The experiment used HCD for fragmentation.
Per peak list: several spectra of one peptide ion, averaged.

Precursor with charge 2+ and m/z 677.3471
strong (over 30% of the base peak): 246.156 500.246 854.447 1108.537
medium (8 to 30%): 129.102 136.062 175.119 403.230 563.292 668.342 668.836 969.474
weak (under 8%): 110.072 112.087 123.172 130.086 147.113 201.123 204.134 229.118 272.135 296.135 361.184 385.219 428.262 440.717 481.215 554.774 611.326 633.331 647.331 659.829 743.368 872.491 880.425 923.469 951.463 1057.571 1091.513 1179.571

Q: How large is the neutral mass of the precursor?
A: 1352.680 Da = 2 × (m/z − 1.00728).

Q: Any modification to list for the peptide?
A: Yes. Mods: deamidation on N4.

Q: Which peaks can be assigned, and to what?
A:
110.072 → Imm-H
112.087 → Imm-R-NH3
175.119 → y1
201.123 → a2
229.118 → b2
246.156 → y2
272.135 → int. RN[Deamidated]
361.184 → y3
385.219 → b3
440.717 → b8^2
500.246 → b4
554.774 → b10^2
563.292 → y10^2
611.326 → y5
668.342 → precursor-H2O^2
668.836 → precursor-NH3^2
743.368 → b7
854.447 → y8
880.425 → b8
951.463 → y9-H2O
969.474 → y9
1091.513 → b10-NH3
1108.537 → b10
1179.571 → b11

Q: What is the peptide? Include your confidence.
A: VERN[Deamidated]GSVHIDAR [99%]